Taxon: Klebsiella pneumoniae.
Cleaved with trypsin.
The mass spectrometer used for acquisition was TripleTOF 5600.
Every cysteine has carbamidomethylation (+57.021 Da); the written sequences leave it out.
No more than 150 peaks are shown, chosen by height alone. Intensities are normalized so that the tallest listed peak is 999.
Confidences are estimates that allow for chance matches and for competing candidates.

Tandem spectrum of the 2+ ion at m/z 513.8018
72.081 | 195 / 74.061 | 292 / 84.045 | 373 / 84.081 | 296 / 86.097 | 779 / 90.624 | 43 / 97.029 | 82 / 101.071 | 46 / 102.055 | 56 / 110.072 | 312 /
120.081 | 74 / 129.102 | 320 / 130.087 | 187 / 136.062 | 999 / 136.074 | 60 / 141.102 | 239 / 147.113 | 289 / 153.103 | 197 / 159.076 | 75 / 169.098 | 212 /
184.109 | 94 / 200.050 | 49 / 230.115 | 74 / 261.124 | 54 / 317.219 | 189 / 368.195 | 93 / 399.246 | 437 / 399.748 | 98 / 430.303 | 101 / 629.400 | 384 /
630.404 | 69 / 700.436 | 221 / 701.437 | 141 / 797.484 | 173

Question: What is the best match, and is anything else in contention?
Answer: AGTPAAQIGLK
Confidence: very high, 99%
Also possible: none

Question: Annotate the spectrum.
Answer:
86.097 → imm(L/I)
399.246 → y8(2+)
629.400 → y6
84.045 → imm(Q-17)
129.102 → y1-18
84.081 → imm(K-17)
74.061 → imm(T)
147.113 → y1
141.102 → PA-28 internal
700.436 → y7
169.098 → PA internal
317.219 → y3
130.087 → y1-17
797.484 → y8
701.437 → y7+i
430.303 → y4
399.748 → y8(2+)+i
368.195 → PAAQ internal
159.076 → GT internal
230.115 → b3
630.404 → y6+i
101.071 → a2

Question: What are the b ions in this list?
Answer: b3.

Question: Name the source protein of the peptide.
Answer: peptidase Do (degP, A0AAW9U8Q6), residues 421 to 431 (other genes whose proteins hold it: 2).